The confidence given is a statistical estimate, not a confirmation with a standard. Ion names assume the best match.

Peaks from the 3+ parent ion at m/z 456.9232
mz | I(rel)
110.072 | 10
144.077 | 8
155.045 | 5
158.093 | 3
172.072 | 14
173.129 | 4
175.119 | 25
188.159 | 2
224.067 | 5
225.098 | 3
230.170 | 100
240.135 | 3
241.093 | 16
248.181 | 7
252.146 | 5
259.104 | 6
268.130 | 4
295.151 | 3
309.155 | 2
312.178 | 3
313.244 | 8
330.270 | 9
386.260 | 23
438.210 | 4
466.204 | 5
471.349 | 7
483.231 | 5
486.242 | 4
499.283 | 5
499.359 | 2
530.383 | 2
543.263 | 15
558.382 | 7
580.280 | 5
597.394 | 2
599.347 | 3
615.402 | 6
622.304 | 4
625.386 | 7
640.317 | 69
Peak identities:
175.119 y1
312.178 y2
486.242 y4
543.263 y5
640.317 y6
599.347 y9^2+
172.072 b2
259.104 b3
158.093 y1-17
295.151 y2-17
622.304 y6-18
155.045 b2-17
241.093 b3-18
144.077 a2
225.098 internal-SH
466.204 internal-PGSSH
471.349 internal-LK[+229.1629]
558.382 internal-SLK[+229.1629]
615.402 internal-GSLK[+229.1629]
110.072 immonium H
230.170 whole tag
Best hit: NGSLK[+229.1629]PGSSHR
Confidence: almost certain
PTMs: a TMT 6/10/11-plex tag on K5
Formula: C54[13C]4H98N19[15N]O18
Matched intensity: 75%
Protein's organism: Homo sapiens
Measured neutral mass: 1367.748 Da
Stretches of unproven order: N1-G2, L4-K5

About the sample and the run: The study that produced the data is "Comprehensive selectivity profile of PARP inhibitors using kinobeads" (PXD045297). The sample was sourced from Homo sapiens. Protein cleavage by trypsin.